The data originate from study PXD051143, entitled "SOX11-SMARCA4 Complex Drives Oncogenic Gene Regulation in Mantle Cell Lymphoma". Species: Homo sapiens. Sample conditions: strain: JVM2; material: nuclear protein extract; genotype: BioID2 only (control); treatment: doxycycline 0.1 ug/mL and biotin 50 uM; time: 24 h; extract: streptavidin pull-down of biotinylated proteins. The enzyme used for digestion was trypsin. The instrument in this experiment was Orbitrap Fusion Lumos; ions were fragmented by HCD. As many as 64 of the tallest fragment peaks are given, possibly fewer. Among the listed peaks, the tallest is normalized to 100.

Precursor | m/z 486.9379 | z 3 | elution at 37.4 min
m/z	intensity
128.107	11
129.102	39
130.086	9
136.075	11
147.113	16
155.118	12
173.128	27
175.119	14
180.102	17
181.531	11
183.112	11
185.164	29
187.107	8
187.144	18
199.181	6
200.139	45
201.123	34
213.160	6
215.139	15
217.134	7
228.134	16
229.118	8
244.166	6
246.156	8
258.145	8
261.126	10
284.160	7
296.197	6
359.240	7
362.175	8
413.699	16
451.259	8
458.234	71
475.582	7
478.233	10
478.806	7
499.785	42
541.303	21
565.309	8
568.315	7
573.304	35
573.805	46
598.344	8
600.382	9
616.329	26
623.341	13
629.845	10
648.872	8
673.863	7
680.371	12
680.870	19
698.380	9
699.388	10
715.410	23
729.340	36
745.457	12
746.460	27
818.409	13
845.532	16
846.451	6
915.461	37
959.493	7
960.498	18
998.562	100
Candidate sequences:
1) VTIM(ox)PK(cm)DIQLAR: 75%
Observed mass: 1457.792 Da
Peak assignments: {"y1": 175.12, "y2": 246.16, "y3": 359.24, "y5": 600.38, "y6": 715.41, "y7++": 451.26, "y8": 998.56, "y8++": 499.79, "y9++": 573.30, "y10++": 629.85, "y11++": 680.37, "b2": 201.12, "y6-NH3": 698.38, "y9-CH4SO++": 541.30, "b2-H2O": 183.11, "b3-H2O": 296.20, "a2": 173.13, "internal TIM(ox)": 362.18, "y9++ isotope": 573.81, "y11++ isotope": 680.87}